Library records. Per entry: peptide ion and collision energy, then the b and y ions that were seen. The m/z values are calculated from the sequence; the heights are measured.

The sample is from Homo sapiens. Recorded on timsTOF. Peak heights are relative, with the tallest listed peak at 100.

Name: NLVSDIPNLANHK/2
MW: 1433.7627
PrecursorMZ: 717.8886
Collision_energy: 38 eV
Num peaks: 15
228.134 35 b2
327.203 18 b3
398.215 49 y3
414.235 65 b4
469.252 39 y4
529.262 33 b5
642.346 28 b6
696.379 31 y6
793.432 100 y7
853.441 46 b8
906.516 37 y8
966.525 33 b9
1021.543 26 y9
1108.575 20 y10
1207.643 10 y11

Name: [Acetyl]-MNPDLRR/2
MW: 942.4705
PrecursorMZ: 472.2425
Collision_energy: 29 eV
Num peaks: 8
288.101 35 b2
385.154 54 b3
444.304 20 y3
559.331 41 y4
613.265 29 b5
656.384 100 y5
769.366 30 b6
770.427 16 y6

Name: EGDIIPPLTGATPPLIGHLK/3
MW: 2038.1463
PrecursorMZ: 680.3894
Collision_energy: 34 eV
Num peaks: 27
302.098 36 b3
389.253 26 y7 2+
397.256 18 y3
415.182 100 b4
437.779 83 y8 2+
454.277 14 y4
488.303 28 y9 2+
528.266 65 b5
567.361 16 y5
625.319 8 b6
680.445 12 y6
707.924 25 y14 2+
722.372 26 b7
756.451 92 y15 2+
777.498 25 y7
812.993 23 y16 2+
835.456 13 b8
874.551 26 y8
936.504 10 b9
975.599 24 y9
993.525 10 b10
1046.636 8 y10
1064.562 11 b11
1103.657 13 y11
1165.610 6 b12
1204.705 7 y12
1414.842 8 y14

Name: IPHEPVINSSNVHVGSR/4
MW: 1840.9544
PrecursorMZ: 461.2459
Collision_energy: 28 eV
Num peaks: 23
211.144 81 b2
262.151 37 y2
278.154 49 y5 2+
319.172 59 y3
337.187 48 b6 2+
348.203 42 b3
384.709 41 y7 2+
418.241 20 y4
428.225 89 y8 2+
471.741 100 y9 2+
477.246 49 b4
528.763 59 y10 2+
555.300 100 y5
574.298 46 b5
585.305 65 y11 2+
654.368 17 y6
673.367 89 b6
683.365 57 y13 2+
768.411 30 y7
786.451 25 b7
855.443 29 y8
942.475 22 y9
1169.602 31 y11

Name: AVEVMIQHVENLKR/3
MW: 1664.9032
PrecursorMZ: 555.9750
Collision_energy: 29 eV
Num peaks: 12
504.271 53 b9 2+
512.288 76 y8 2+
530.264 47 b5
530.341 49 y4
568.830 100 y9 2+
634.351 64 y10 2+
659.383 23 y5
683.885 59 y11 2+
748.406 31 y12 2+
758.452 35 y6
895.511 38 y7
1023.569 43 y8

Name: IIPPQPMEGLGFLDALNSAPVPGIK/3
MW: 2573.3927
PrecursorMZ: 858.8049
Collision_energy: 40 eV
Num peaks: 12
414.271 77 y4
610.392 100 y6
681.429 55 y7
768.461 57 y8
882.504 98 y9
963.497 62 b9
995.588 45 y10
1066.625 37 y11
1076.581 76 b10
1077.567 62 y21 2+
1174.620 85 y23 2+
1294.737 40 y13

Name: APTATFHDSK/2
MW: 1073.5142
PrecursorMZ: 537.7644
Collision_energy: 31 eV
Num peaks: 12
234.145 61 y2
341.182 20 b4
349.172 30 y3
442.230 32 b5
486.231 38 y4
633.299 55 y5
726.357 49 b7
734.347 29 y6
805.384 24 y7
906.432 100 y8
928.416 35 b9
1003.484 16 y9

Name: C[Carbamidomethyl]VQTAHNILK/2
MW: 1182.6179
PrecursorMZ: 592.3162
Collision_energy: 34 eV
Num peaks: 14
260.106 100 b2
260.197 34 y2
388.165 61 b3
489.213 56 b4
560.250 44 b5
624.383 64 y5
695.420 86 y6
697.309 38 b6
796.468 30 y7
811.352 19 b7
924.436 37 b8
924.526 66 y8
1023.595 16 y9
1037.520 20 b9

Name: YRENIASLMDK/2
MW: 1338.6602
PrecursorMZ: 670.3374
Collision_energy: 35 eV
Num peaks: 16
262.140 84 y2
393.180 100 y3
449.214 49 b3
506.264 34 y4
563.257 27 b4
593.296 72 y5
664.333 68 y6
676.341 51 b5
747.378 66 b6
777.417 43 y7
834.410 93 b7
891.460 78 y8
947.495 57 b8
1020.503 20 y9
1078.535 49 b9
1193.562 69 b10

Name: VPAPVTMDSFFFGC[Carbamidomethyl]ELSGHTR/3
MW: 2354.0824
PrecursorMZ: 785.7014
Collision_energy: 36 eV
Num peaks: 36
207.116 31 y3 2+
235.627 16 y4 2+
268.166 47 b3
276.167 10 y2
335.685 32 y6 2+
365.218 54 b4
400.206 20 y7 2+
413.226 23 y3
464.287 10 b5
470.247 46 y4
480.222 31 y8 2+
508.733 38 y9 2+
557.279 100 y5
565.334 20 b6
582.267 62 y10 2+
655.801 26 y11 2+
670.363 45 y6
696.375 14 b7
772.851 25 y13 2+
799.406 57 y7
811.402 13 b8
830.365 26 y14 2+
898.434 27 b9
946.409 16 y16 2+
959.436 58 y8
995.943 13 y17 2+
1016.458 59 y9
1044.469 71 y18 2+
1045.502 16 b10
1079.988 46 y19 2+
1090.993 25 b20 2+
1128.514 31 y20 2+
1163.526 47 y10
1192.571 7 b11
1339.639 16 b12
1457.663 15 y12

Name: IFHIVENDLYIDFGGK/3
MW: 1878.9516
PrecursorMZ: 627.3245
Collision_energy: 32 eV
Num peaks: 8
456.745 73 y8 2+
514.258 71 y9 2+
541.287 61 b9 2+
810.407 100 y14 2+
810.409 67 b13 2+
867.430 68 b15 2+
883.941 43 y15 2+
1141.552 31 y10

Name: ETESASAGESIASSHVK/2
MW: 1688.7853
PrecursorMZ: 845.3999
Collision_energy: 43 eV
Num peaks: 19
246.181 46 y2
360.140 77 b3
447.172 91 b4
470.272 65 y4
557.304 38 y5
628.341 38 y6
676.278 100 b7
733.300 56 b8
741.425 49 y7
828.457 92 y8
862.342 35 b9
957.500 65 y9
1014.521 58 y10
1062.459 52 b11
1085.559 25 y11
1172.591 36 y12
1243.628 41 y13
1330.660 35 y14
1444.619 38 b15

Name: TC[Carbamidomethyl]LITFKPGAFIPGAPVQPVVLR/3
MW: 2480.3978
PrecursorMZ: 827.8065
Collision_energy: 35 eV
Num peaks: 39
262.086 17 b2
288.203 14 y2
375.170 65 b3
454.290 34 y8 2+
486.340 19 y4
488.254 27 b4
489.808 41 y9 2+
545.292 20 b10 2+
566.846 100 y11 2+
583.393 71 y5
589.301 28 b5
618.826 28 b11 2+
623.388 34 y12 2+
675.368 33 b12 2+
711.451 20 y6
723.894 24 b13 2+
736.370 13 b6
787.924 27 b15 2+
809.477 21 y16 2+
810.520 13 y7
864.465 15 b7
873.525 23 y17 2+
885.984 26 b17 2+
907.572 17 y8
947.059 17 y18 2+
950.013 31 b18 2+
961.518 19 b8
978.609 10 y9
997.583 27 y19 2+
1018.539 20 b9
1035.631 23 y10
1054.125 15 y20 2+
1089.576 16 b10
1110.667 22 y21 2+
1132.684 27 y11
1236.645 18 b11
1349.729 17 b12
1503.803 7 b14
1574.840 7 b15